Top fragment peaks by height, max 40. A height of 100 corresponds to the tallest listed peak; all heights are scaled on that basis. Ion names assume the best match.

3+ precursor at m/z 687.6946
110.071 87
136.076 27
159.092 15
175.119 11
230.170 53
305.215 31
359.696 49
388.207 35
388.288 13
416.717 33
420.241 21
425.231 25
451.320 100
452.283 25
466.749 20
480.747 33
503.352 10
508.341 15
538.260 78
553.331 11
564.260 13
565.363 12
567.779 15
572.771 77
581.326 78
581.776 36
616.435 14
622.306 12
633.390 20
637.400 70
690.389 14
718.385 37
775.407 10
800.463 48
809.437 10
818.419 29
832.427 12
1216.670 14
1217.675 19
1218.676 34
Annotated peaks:
451.32: y1 +K[TMTpro]
637.40: y2 +W
800.46: y3 +Y
452.28: b1 +[TMTpro]-F
581.33: b2 +E
718.39: b3 +H
359.70: b3++
775.41: b4 +G
388.21: b4++
832.43: b5 +G
416.72: b5++
480.75: b6++ +Q
538.26: b7++ +D
581.78: b8++ +S
572.77: b8-H2O++
622.31: b9-H2O++
553.33: a2
690.39: a3
110.07: H immonium
136.08: Y immonium
159.09: W immonium
305.22: cleaved tag
Sequence: [TMTpro]-FEHGGQDSVYWK[TMTpro]
Conf.: very strong
Modifications: a TMTpro tag on the N-terminus and a TMTpro tag on K12; Molecular formula: C83[13C]14H139N19[15N]4O26; Mass error: +0.3 ppm; Matched intensity: 72%; Bonds covered: 11 of 11; Organism: Homo sapiens; Observed mass: 2060.062 Da

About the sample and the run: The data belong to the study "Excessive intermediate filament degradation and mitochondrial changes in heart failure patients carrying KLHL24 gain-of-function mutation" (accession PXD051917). The sample comes from Homo sapiens. Proteins were cut into peptides with trypsin. The measurements used Orbitrap Exploris 480 as the mass spectrometer and HCD for fragmentation.